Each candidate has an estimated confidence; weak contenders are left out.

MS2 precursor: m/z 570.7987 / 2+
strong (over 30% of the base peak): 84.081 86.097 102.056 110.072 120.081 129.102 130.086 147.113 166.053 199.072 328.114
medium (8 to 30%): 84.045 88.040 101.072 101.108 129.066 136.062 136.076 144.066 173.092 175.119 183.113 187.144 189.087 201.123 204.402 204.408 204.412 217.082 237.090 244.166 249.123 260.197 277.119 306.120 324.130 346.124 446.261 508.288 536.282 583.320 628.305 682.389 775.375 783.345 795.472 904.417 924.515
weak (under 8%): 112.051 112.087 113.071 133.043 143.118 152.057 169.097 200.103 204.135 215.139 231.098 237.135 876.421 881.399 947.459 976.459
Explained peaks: [(147.113, "y1 +K"), (260.197, "y2 +I"), (446.261, "y4 +GE"), (583.320, "y5 +H"), (682.389, "y6 +V"), (795.472, "y7 +L"), (924.515, "y8 +E"), (217.082, "b2 +DT"), (346.124, "b3 +E"), (881.399, "b8"), (129.102, "y1-H2O"), (130.086, "y1-NH3"), (199.072, "b2-H2O"), (328.114, "b3-H2O"), (88.040, "a1"), (189.087, "a2"), (306.120, "HGE-H2O internal"), (324.130, "HGE internal"), (84.045, "E-H2O immonium"), (84.081, "K-NH3 immonium"), (86.097, "L/I immonium"), (101.108, "K immonium"), (102.056, "E immonium"), (110.072, "H immonium")]
Candidates: {"DTELVHGEIK": "confident"}
Chemical formula: C49H81N13O18
Error: +0.5 ppm
Matched intensity: 60%
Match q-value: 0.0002
Residues the ladder does not order: D1-T2, G7-E8

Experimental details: Digestion was done with trypsin. Which instrument? Q Exactive.